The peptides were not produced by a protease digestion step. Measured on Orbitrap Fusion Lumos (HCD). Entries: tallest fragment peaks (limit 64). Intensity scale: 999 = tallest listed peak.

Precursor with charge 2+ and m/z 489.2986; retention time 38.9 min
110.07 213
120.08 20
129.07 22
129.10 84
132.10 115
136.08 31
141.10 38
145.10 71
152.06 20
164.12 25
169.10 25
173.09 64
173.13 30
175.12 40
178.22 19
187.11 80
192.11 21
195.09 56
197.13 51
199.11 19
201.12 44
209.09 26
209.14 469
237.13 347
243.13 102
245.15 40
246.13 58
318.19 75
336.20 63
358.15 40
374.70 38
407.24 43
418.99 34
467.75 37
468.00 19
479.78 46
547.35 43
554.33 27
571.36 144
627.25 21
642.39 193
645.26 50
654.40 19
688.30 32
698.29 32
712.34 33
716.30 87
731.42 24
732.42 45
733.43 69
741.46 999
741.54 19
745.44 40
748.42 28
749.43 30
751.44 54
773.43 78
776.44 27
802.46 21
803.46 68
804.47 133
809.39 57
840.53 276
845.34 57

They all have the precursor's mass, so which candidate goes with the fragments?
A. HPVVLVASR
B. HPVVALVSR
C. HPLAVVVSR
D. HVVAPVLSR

Selected: D, HVVAPVLSR. Matched b and y ions by option: 3 for A, 3 for B, 3 for C and 8 for D.

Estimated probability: 99%
Annotated peaks: 110.07 Imm-H; 141.10 AP-CO internal; 169.10 AP internal; 173.13 LS-CO internal; 175.12 y1; 197.13 PV internal; 201.12 LS internal; 209.14 a2; 237.13 b2; 318.19 b3-H2O; 336.20 b3; 407.24 b4; 554.33 y5-NH3; 571.36 y5; 642.39 y6; 741.46 y7; 840.53 y8
Apparently also in the isolation window: GHYTEGAEL/2 at m/z 488.72, with 132.10 y1; 195.09 b2; 358.15 b3; 645.26 b6; 716.30 b7; 845.34 b8